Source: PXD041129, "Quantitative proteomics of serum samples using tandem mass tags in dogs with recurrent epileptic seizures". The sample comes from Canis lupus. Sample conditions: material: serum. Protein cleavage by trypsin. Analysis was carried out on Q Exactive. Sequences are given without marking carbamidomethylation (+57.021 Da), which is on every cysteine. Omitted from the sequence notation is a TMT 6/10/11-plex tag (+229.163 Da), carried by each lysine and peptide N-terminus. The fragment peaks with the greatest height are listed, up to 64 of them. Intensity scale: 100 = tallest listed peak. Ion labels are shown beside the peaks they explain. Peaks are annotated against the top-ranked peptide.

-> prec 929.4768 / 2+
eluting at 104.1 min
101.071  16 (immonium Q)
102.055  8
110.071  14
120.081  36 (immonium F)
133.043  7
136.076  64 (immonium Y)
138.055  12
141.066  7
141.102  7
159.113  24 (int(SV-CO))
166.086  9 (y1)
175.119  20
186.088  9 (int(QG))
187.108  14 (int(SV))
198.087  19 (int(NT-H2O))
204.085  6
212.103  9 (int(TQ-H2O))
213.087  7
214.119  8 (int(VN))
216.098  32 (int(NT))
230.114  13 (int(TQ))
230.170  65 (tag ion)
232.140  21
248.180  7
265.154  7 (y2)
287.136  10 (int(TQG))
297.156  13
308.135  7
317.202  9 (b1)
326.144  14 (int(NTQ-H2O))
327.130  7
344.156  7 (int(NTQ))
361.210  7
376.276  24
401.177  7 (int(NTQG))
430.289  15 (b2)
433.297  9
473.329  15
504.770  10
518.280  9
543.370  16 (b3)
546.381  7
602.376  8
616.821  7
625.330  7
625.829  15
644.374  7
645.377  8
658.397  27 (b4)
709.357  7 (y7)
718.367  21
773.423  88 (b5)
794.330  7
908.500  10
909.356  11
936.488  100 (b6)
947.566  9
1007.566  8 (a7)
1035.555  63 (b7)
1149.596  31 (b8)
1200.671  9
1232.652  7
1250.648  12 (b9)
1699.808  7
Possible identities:
- SLLDDYVNTQGASVF, probability 99%
Modifications: only the fixed ones | Formula: C80[13C]4H129N18[15N]O28 | Theoretical neutral mass: 1856.9359 Da | Precursor error: +1.7 ppm | Share of listed intensity explained: 67% | Bonds covered: 11 of 14 | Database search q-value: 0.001 | Precursor neutral mass: 1856.939 Da | Termini: one end was not made by the enzyme